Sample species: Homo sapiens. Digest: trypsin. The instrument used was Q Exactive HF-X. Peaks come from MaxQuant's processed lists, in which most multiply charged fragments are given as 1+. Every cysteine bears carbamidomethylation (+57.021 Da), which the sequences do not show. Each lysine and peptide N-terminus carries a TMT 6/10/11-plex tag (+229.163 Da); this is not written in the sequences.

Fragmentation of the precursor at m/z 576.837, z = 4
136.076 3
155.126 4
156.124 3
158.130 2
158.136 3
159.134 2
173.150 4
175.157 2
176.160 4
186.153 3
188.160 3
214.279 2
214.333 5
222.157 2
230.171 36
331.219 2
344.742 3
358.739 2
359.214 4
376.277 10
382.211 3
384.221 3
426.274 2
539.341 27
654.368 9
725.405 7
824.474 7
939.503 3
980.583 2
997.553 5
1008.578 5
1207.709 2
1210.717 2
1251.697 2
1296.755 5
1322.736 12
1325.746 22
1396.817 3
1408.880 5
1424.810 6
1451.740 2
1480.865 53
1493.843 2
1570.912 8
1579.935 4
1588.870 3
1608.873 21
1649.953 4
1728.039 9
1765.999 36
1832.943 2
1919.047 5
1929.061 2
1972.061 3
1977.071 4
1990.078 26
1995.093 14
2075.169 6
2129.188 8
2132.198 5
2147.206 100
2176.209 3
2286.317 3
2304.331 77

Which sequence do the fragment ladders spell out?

With a charge of 4+, the precursor at m/z 576.837 amounts to 2303.319 Da as a neutral molecule.

From the C-terminus, the y series, with water plus one proton (19.018) as its origin:
y1 376.277: +357.259 = K(+229.16)
y2 539.341: +163.064 = Y
y3 654.368: +115.027 = D
y4 725.405: +71.037 = A
y5 824.474: +99.069 = V
y6 939.503: +115.029 = D
y7 1296.755: +357.252 = K(+229.16)
y9 1588.870: +292.115 = a gap that fits E + Y (order open)
Spacing between the final y ion and MH+: 715.46 = a gap that fits E + K(+229.16), after taking off the terminal +229.16 (order open)

b-ion ladder, read starting at the N-terminus, from a single proton (1.007):
b1 359.214: +358.207 = E with the terminal +229.16
b? 1008.578: +649.364 = an unresolved gap
b? 1480.865: +472.287 = a gap that fits D + K(+229.16) (order open)
b? 1579.935: +99.070 = V
b? 1765.999: +186.064 = a gap that fits W, or A + D, or E + G (order open)
b? 1929.061: +163.062 = Y
MH+ - H2O - last b ion: 357.25 = K(+229.16)

Between the cleavages of b 359.214 and y 1588.870, by the precursor mass: 357.25 = K(+229.16)

From these steps alone: EK<292.115>KDVADYK.

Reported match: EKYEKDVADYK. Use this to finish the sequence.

292.115 = YE (calculated 292.106)
Calculated mass 2303.318 Da; observed 2303.319 Da.

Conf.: high
Ions assigned: {"y1 +K": 376.28, "y2 +Y": 539.34, "y3 +D": 654.37, "y4 +A": 725.41, "y5 +V": 824.47, "y6 +D": 939.50, "y7 +K": 1296.76, "y9 +YE": 1588.87, "b1 +E": 359.21, "b2(2+) +K": 358.74, "b4 +YE": 1008.58, "b6 +KD": 1480.87, "b7 +V": 1579.94, "b9 +AD": 1766.00, "b10 +Y": 1929.06, "a1": 331.22, "a4": 980.58, "p": 2304.33, "immonium Y": 136.08, "cleaved tag": 230.17}